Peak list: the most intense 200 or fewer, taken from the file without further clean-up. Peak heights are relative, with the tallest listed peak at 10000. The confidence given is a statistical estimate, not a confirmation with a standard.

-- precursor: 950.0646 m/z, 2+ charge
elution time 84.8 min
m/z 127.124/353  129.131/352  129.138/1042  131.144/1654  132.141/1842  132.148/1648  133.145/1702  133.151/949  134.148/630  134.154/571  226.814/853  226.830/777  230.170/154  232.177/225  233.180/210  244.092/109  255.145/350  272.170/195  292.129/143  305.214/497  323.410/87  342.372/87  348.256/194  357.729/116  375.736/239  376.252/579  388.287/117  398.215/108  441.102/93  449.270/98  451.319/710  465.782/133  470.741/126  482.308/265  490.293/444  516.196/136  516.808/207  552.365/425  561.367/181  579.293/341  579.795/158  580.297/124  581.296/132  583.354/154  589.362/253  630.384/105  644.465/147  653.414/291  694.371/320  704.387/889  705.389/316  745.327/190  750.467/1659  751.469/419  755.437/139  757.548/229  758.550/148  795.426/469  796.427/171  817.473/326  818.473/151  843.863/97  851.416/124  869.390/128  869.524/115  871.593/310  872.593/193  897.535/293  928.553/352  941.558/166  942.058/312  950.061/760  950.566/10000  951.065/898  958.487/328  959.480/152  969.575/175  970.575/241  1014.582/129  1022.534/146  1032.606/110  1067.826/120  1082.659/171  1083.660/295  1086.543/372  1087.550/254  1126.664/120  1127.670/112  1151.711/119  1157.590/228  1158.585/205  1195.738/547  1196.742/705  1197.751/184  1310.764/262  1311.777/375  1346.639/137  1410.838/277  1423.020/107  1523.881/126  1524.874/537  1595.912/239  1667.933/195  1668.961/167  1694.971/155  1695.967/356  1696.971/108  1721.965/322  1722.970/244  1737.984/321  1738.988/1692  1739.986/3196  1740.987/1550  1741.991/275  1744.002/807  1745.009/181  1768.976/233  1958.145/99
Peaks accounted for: 272.170 y2+, 482.308 y4+, 583.354 y5+, 755.437 y7+, 969.575 y9+, 1082.659 y10+, 1195.738 y11+, 1310.764 y12+, 1523.881 y14+, 376.252 b1+, 490.293 b2+, 589.362 b3+, 704.387 b4+, 817.473 b5+, 255.145 y2-NH3+, 1014.582 b7-NH3+, 348.256 a1+, 561.367 a3+, 941.558 prec-NH3++, 950.061 prec++, 305.214 cleaved tag, 127.124 reporter, 129.131 reporter, 129.138 reporter, 131.144 reporter, 132.141 reporter, 132.148 reporter, 133.145 reporter, 133.151 reporter, 134.148 reporter, 134.154 reporter, 705.389 b4+ isotope, 818.473 b5+ isotope, 942.058 prec-NH3++ isotope, 1196.742 y11+ isotope, 1197.751 y11+ 2nd isotope, 1311.777 y12+ isotope
Peptide: [TMTpro]-ANVDILTLTATPIPR - very high
Modified residues: a TMTpro tag on the N-terminus | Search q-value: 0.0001 | Observed mass: 1898.115 Da | Residues the ladder does not order: T7-L8, T9-A10, P12-I13, P14-R15

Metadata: The digesting enzyme was trypsin. Mass spectrometer: Orbitrap Fusion Lumos.